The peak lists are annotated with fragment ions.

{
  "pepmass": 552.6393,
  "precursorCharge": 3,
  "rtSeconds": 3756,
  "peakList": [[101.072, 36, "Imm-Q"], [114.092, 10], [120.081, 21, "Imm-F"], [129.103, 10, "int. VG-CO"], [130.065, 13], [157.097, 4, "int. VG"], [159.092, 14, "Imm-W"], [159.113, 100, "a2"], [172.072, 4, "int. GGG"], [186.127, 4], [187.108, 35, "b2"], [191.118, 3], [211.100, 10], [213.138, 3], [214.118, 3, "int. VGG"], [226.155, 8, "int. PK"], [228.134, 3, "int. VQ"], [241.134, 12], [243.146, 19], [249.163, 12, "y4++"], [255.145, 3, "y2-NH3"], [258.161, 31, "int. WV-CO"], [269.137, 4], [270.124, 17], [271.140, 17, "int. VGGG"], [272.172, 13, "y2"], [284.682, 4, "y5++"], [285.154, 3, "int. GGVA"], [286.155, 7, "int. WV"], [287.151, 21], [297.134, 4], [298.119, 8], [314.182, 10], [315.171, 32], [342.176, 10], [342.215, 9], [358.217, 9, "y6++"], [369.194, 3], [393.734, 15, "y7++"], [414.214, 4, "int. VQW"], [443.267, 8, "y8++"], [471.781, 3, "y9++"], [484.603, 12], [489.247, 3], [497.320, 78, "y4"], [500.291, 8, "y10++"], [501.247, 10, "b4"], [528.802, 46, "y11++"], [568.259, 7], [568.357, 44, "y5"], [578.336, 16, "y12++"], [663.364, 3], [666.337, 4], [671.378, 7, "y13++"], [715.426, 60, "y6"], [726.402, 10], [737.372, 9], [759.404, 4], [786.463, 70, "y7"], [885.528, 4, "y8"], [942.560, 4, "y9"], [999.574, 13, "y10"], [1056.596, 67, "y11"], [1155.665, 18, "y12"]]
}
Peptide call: SVQWVGGGVAFAPKPR
Assignment confidence: confident, 99%
Molecular formula: C77H118N22O19
Theoretical neutral mass: 1654.8944 Da
Protein match: Large ribosomal subunit protein uL4 (rplD, Q18CF9)
Organism: Clostridioides difficile
Measured neutral mass: 1654.896 Da

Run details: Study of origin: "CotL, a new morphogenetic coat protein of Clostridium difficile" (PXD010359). Taxon: Clostridioides difficile 630. The sample: strain: 630; material: spores; extract: total spore proteins, urea 8 M. Digested with trypsin. The instrument in this experiment was Q Exactive HF; ions were fragmented by HCD.